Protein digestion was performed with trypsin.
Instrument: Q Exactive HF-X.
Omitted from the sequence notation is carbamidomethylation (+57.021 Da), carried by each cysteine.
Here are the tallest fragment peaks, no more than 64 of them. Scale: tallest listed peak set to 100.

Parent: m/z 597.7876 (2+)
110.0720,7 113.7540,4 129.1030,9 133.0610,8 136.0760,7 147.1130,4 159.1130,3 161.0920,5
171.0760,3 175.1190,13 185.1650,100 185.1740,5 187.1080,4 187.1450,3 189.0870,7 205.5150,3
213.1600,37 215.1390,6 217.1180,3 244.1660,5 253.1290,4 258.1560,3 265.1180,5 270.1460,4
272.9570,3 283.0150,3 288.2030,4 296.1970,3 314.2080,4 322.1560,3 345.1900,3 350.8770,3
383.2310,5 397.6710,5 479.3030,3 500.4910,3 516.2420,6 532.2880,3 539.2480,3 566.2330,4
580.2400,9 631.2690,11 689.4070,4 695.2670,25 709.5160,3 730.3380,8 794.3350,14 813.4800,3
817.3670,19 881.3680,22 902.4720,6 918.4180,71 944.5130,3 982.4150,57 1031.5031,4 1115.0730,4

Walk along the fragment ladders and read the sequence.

A precursor at m/z 597.7876 with charge 2+ means a neutral mass of 1193.561 Da.

Starting from water plus a proton (19.018), the y series reads from the C-terminus:
y1 175.1190: +156.1012 = R
y2 322.1560: +147.0370 = M(+15.99)
y4 580.2400: +258.0840 = a mass that would fit E + E
y5 695.2670: +115.0270 = D
y6 794.3350: +99.0680 = V
y7 881.3680: +87.0330 = S
y8 982.4150: +101.0470 = T
The gap from the last y ion to the whole peptide (MH+) is 212.15, which corresponds to a gap that could be L/I + V

b ions in order from the N-terminus, measured from a proton (1.007):
b2 213.1600: +212.1527 = a gap that could be L/I + V
b3 314.2080: +101.0480 = T

Result: {212.1527}TSVD{258.0840}M(+15.99)R, incomplete where a mass is shown.

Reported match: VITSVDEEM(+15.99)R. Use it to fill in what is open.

212.1527 Da is VI, whose residues add up to 212.152.
258.0840 Da is EE, whose residues add up to 258.085.
The peptide's calculated mass is 1193.560 Da.

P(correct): 0.99
Annotated peaks:
SV-CO internal: 159.1130
TS-CO internal: 161.0920
TS-H2O internal: 171.0760
y1: 175.1190
a2: 185.1650
SV internal: 187.1080
IT-CO internal: 187.1450
TS internal: 189.0870
b2: 213.1600
IT internal: 215.1390
y2-CH4SO: 258.1560
b3-H2O: 296.1970
b3: 314.2080
y2: 322.1560
b4-H2O: 383.2310
y6 2+: 397.6710
y4-CH4SO: 516.2420
y9-H2O 2+: 539.2480
y4: 580.2400
y5-CH4SO: 631.2690
y5: 695.2670
y6-CH4SO: 730.3380
y6: 794.3350
y7-CH4SO: 817.3670
y7: 881.3680
y8-CH4SO: 918.4180
y8: 982.4150
y9-CH4SO: 1031.5031